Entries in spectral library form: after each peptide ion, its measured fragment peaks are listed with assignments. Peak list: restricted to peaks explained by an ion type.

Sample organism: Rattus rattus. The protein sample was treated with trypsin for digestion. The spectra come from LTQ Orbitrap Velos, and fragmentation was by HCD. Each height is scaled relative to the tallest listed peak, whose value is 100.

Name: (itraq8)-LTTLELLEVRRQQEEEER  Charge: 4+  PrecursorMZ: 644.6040
102.055(18) immonium E
112.087(11) immonium R-NH3
175.119(92) y1
187.144(18) internal-TL-CO
215.139(26) internal-TL
243.134(20) internal-LE
304.162(100) y2
305.210(16) whole tag
418.295(61) b1
433.204(19) y3
453.564(35) y10^3
501.331(32) b2-H2O
519.343(20) b2
552.258(11) y8^2
562.247(17) y4
571.967(36) y13^3
602.379(35) b3-H2O
620.389(38) b3
640.354(12) precursor-NH3^4
671.328(26) y10-NH3^2
679.846(14) y10^2
686.358(11) y16^3
720.040(23) y17^3
733.475(21) b4
735.852(37) y11-NH3^2
792.389(44) y12-NH3^2
848.935(36) y13-NH3^2
857.449(10) y13^2
862.518(47) b5
913.461(35) y14-NH3^2
947.410(12) y7
970.000(18) y15-NH3^2
975.598(10) b6
1020.525(15) y16-NH3^2
1029.040(11) y16^2
1079.565(11) y17^2
Chance of being right: 0.99

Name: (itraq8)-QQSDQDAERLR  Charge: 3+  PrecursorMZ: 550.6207
101.071(38) immonium Q
102.055(7) immonium E
112.087(16) immonium R-NH3
158.093(11) y1-NH3
173.092(7) internal-AE-CO
175.119(79) y1
201.087(9) internal-AE
222.656(31) y3^2
244.093(12) internal-DQ
271.177(10) y2-NH3
288.204(31) y2
305.209(8) whole tag
322.696(100) y5^2
357.188(14) internal-AER
405.274(13) a1
427.278(33) y3-NH3
433.269(86) b1
435.234(14) y7-H2O^2
435.727(24) y7-NH3^2
444.240(31) y7^2
444.305(10) y3
556.321(31) y4-NH3
561.326(14) b2
627.357(39) y5-NH3
644.385(16) y5
742.386(24) y6-NH3
763.386(11) b4
870.448(14) y7-NH3
Chance of being right: 0.99